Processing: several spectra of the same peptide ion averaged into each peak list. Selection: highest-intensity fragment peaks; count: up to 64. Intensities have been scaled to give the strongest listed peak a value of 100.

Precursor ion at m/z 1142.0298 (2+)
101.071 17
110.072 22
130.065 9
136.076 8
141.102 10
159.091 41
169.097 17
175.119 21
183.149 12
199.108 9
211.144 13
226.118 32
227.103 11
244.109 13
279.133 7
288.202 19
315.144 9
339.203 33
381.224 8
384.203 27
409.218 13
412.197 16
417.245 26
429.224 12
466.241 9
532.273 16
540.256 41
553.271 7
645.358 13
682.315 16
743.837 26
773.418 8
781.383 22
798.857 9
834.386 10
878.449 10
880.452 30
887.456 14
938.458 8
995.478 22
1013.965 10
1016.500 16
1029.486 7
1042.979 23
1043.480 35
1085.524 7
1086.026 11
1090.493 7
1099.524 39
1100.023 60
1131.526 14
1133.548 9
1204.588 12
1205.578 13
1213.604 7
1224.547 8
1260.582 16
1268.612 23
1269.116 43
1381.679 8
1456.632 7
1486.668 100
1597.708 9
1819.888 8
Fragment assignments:
| m/z | ion |
|---|---|
| 175.119 | y1 |
| 288.202 | y2 |
| 417.245 | y3 |
| 532.273 | y4 |
| 645.358 | y5 |
| 773.418 | y6 |
| 887.456 | y7 |
| 1016.500 | y8 |
| 1131.526 | y9 |
| 1260.582 | y10 |
| 1486.668 | y12 |
| 743.837 | y12^2 |
| 339.203 | b3 |
| 1597.708 | y13-NH3 |
| 798.857 | y13-H2O^2 |
| 412.197 | internal WQP |
| 101.071 | imm Q |
| 159.091 | imm W |
Rank 1: LQPSGWQPEEDENQLDELR
Estimated confidence: confident
Other possibilities: none close
Formula: C97H147N27O37 | Order not shown by the fragments: L1-P3, S4-Q7, P8-E9

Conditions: Source organism: Escherichia coli. Fragment ions were generated by HCD.